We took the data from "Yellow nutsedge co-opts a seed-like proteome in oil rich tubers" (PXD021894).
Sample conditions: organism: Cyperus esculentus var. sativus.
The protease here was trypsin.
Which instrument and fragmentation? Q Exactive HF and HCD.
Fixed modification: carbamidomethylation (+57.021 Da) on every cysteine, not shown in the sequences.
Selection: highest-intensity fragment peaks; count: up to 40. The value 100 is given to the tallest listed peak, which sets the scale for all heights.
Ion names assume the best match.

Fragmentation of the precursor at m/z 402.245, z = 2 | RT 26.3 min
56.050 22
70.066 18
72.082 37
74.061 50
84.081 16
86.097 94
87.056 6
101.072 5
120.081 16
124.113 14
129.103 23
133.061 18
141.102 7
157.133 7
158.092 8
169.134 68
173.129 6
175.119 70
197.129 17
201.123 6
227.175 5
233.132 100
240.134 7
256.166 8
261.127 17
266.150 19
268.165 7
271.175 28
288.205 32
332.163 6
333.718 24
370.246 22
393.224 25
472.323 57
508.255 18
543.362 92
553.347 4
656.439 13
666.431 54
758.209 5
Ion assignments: {"175.119": "y1+ +R", "288.205": "y2+ +L", "472.323": "y4+ +AI", "543.362": "y5+ +A", "656.439": "y6+ +L", "261.127": "b2+ +M(ox)L", "332.163": "b3+ +A", "158.092": "y1-NH3+", "271.175": "y2-NH3+", "197.129": "b2-CH4SO+", "268.165": "b3-CH4SO+", "233.132": "a2+", "370.246": "precursor-CH4SO++", "227.175": "internal IL", "256.166": "internal LAA", "86.097": "immonium L/I"}
Suggested sequence: M(ox)LAAILR
Assignment confidence: almost certain
Modified residues: oxidation on M1
Elemental formula: C35H66N10O9S
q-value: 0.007